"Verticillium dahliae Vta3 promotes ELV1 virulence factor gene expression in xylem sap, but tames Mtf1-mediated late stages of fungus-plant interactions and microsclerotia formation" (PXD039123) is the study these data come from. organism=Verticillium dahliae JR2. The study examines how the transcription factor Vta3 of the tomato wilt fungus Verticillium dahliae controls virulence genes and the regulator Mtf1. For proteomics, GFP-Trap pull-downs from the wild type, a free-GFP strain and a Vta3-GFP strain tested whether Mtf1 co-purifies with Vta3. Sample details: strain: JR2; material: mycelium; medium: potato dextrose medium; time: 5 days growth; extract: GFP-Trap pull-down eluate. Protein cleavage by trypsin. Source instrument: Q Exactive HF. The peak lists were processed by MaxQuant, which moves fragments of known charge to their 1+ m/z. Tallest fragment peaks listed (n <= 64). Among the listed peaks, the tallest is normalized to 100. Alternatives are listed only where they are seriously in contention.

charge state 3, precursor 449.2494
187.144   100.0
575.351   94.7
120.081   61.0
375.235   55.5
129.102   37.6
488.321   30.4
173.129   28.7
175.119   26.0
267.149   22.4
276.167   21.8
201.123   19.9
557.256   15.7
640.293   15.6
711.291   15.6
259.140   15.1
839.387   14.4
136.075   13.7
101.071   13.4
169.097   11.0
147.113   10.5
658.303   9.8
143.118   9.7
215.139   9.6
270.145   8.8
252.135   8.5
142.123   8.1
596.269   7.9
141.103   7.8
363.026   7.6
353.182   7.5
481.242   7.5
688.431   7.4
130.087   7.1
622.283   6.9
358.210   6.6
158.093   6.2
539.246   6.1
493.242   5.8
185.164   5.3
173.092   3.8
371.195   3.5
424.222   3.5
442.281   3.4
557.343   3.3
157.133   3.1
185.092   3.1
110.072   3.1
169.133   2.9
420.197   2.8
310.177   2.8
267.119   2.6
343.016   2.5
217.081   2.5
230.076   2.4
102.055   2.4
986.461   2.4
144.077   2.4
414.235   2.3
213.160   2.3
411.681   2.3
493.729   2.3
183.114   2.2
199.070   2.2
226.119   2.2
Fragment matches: y1 (175.119), y2 (276.167), y3 (375.235), y4 (488.321), y5 (575.351), y6 (688.431), b2 (169.097), b3 (270.145), b4 (371.195), b6 (557.256), b7 (658.303), y1-NH3 (158.093), y2-NH3 (259.140), y3-NH3 (358.210), y5-H2O (557.343), b3-H2O (252.135), b4-H2O (353.182), b5-H2O (424.222), b6-H2O (539.246), b7-H2O (640.293), a2 (141.103), int AT (173.092), int LS-CO (173.129), int LS-H2O (183.114), int LV-CO (185.164), int TL-CO (187.144), int DT-H2O (199.070), int LS (201.123), int LV (213.160), int TL (215.139), int DT (217.081)
Possible peptides:
#1 PATTADTLSLVTR - high
Molecular formula: C57H100N16O21
Calculated monoisotopic mass: 1344.7249 Da
Precursor mass error: +1.1 ppm
Cleavages seen: 10 of 12
Source protein: MPN domain-containing protein (BJF96_g1244, A0A366PLS8)
Protein's organism: Verticillium dahliae